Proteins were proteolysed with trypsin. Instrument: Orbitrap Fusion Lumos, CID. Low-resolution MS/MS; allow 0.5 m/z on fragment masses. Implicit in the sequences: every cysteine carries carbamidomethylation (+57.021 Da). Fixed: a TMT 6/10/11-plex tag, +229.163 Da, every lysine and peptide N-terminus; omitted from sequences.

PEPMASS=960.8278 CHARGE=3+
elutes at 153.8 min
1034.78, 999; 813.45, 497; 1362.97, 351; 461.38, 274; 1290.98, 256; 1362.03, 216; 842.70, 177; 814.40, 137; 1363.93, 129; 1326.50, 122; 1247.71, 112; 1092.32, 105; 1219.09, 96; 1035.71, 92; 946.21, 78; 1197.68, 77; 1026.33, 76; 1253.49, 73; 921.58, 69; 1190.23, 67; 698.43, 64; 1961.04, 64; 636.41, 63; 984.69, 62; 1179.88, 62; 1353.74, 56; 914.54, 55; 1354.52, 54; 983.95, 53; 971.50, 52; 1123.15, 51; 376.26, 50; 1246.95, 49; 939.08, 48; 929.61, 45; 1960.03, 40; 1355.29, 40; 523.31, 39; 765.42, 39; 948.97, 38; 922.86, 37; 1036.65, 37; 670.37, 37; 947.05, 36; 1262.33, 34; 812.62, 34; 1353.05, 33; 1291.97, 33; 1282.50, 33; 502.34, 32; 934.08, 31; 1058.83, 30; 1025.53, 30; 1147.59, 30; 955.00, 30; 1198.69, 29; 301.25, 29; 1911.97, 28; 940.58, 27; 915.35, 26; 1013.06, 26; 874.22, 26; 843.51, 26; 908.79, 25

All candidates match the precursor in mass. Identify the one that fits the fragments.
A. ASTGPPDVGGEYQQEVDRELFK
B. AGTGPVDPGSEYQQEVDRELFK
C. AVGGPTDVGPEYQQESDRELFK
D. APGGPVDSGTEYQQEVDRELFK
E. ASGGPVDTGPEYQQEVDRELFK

E
How many b and y ions does each candidate match? 19 for A, 17 for B, 15 for C, 16 for D and 28 for E.

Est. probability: 0.99
Assigned peaks: 301.25 (b1); 376.26 (y1); 461.38 (y5++); 502.34 (b4); 523.31 (y2); 636.41 (y3); 698.43 (b6); 765.42 (y4); 813.45 (b7); 814.40 (b7 M+1); 842.70 (y11++); 914.54 (b8); 915.35 (b8 M+1); 921.58 (y5); 971.50 (b9); 983.95 (y14++); 1025.53 (y15-H2O++); 1034.78 (y15++); 1058.83 (b18++); 1092.32 (y16++); 1123.15 (b19++); 1179.88 (b20++); 1190.23 (y18++); 1197.68 (b11); 1198.69 (b11 M+1); 1219.09 (y19++); 1290.98 (y21++); 1960.03 (b17)